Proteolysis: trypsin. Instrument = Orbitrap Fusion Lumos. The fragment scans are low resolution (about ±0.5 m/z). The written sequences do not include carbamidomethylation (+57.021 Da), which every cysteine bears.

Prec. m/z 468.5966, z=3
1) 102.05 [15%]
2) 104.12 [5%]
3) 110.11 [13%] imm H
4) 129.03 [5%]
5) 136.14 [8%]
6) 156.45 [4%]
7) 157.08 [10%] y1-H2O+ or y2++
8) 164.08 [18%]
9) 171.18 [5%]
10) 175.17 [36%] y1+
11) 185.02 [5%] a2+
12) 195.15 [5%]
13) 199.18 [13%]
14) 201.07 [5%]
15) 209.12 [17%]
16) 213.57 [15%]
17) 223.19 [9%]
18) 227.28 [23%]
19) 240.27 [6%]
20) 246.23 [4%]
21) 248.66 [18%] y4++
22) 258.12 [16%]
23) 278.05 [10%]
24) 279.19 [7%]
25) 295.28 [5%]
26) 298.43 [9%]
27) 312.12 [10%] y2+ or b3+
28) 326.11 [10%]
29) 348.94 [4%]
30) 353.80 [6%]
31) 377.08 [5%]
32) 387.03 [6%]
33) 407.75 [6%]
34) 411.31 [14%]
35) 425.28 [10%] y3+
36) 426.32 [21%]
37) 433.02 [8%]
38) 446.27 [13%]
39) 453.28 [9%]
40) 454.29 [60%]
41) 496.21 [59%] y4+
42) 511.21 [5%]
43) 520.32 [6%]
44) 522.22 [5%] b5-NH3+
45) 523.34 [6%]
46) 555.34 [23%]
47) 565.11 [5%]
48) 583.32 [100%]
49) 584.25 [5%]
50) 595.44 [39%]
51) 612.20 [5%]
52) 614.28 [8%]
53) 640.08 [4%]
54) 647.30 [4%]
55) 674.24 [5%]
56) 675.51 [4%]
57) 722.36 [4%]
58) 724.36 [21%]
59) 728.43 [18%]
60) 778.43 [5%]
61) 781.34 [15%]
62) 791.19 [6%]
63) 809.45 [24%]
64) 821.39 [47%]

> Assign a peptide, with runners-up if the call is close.
[Gln->pyro-Glu]-QTVQVIQQALHR
Certainty: 99%

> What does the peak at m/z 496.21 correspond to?
m/z 496.21 represents y4+, namely the last 4 residues (ALHR), charge 1+.

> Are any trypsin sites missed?
None were missed.

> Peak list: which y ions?
y1, y3 and y4.